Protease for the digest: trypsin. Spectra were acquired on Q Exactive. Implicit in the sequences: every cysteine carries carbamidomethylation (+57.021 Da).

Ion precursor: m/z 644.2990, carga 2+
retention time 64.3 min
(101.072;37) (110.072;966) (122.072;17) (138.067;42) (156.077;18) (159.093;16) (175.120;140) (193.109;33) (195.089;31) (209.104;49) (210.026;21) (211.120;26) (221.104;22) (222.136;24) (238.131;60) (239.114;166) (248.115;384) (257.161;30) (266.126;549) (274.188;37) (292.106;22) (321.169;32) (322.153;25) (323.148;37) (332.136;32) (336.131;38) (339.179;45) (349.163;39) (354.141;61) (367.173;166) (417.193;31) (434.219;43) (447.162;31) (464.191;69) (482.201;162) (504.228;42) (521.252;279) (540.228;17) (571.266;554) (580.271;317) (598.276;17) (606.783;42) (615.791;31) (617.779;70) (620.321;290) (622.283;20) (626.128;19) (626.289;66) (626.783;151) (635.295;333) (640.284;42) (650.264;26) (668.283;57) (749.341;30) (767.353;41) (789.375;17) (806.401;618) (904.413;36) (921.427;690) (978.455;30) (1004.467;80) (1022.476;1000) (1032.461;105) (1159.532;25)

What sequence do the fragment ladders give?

Precursor neutral mass is 1286.583 Da (m/z 644.2990, charge state 2+).

Beginning at water plus a proton (19.018), read the y ions from the C-terminus:
y1 175.120: +156.102 = R
y2 274.188: +99.068 = V
y3 434.219: +160.031 = C(+57.02)
y4 521.252: +87.033 = S
y5 620.321: +99.069 = V
y6 806.401: +186.080 = W
y7 921.427: +115.026 = D
y8 1022.476: +101.049 = T
y9 1159.532: +137.056 = H
MH+ exceeds the last y ion by 128.06, corresponding to a gap, perhaps Q, or A + G

Stepping through the b ions from the N-terminus, beginning from a proton (1.007):
b? 266.126: +265.119 = a gap, perhaps H + Q
b? 367.173: +101.047 = T
b? 482.201: +115.028 = D
b? 668.283: +186.082 = W
b? 767.353: +99.070 = V

Partial sequence: (128.06 Da)HTDWVSCVR.

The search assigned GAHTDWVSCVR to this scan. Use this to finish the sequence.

GA weighs 128.059, for the gap of 128.06.
Total: 1286.583 Da calculated, 1286.583 Da from the precursor.

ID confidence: very strong, 99%
Annotated peaks:
101.072,a2+
110.072,immonium H
159.093,immonium W
175.120,y1+
209.104,internal AH
211.120,internal HT-CO
221.104,internal HT-H2O
238.131,a3+
239.114,internal HT
248.115,b3-H2O+
257.161,y2-NH3+
266.126,b3+
274.188,y2+
336.131,internal HTD-H2O
339.179,a4+
349.163,b4-H2O+
354.141,internal HTD
367.173,b4+
417.193,y3-NH3+
434.219,y3+
464.191,b5-H2O+
482.201,b5+
504.228,y4-NH3+
521.252,y4+
571.266,y9-H2O++
580.271,y9++
606.783,y10-H2O++
615.791,y10++
620.321,y5+
635.295,parent-H2O++
640.284,a6+
650.264,b6-H2O+
668.283,b6+
749.341,b7-H2O+
767.353,b7+
789.375,y6-NH3+
806.401,y6+
921.427,y7+
1004.467,y8-H2O+
1022.476,y8+
1159.532,y9+